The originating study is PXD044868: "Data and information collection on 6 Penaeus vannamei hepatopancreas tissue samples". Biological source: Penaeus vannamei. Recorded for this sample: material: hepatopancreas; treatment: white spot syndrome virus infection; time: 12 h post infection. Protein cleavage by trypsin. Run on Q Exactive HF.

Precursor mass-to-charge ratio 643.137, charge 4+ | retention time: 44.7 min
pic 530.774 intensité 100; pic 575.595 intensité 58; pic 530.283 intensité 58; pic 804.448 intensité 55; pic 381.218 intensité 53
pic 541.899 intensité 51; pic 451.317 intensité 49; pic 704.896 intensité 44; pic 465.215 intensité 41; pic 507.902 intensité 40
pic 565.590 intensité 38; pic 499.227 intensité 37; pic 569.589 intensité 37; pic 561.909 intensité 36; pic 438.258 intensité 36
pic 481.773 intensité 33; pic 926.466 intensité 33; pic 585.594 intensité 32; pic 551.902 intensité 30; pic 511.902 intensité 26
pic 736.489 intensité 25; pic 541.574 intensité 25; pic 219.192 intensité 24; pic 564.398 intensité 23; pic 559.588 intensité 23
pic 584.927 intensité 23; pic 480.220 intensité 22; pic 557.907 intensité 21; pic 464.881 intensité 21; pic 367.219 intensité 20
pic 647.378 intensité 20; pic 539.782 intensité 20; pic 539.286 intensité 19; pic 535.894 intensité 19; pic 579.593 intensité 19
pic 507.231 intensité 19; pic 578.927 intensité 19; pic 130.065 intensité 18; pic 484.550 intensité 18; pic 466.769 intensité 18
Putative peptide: (itraq8)-K(itraq8)DQEALDAQLITAIK(itraq8) (0.90)
Modified residues: an iTRAQ 8-plex tag on the N-terminus, an iTRAQ 8-plex tag on K1 and an iTRAQ 8-plex tag on K15 | Molecular formula: C93[13C]21H197N28[15N]3O34 | Theoretical neutral mass: 2568.5255 Da | Bond coverage: 6 of 14 | Observed mass: 2568.519 Da | Order taken from the database: K1-L6, A8-Q9, T12-A13
Fragment ions:
* 451.317 = y1
* 564.398 = y2
* 736.489 = y4
* 647.378 = b6++
* 704.896 = b7++
* 804.448 = b9++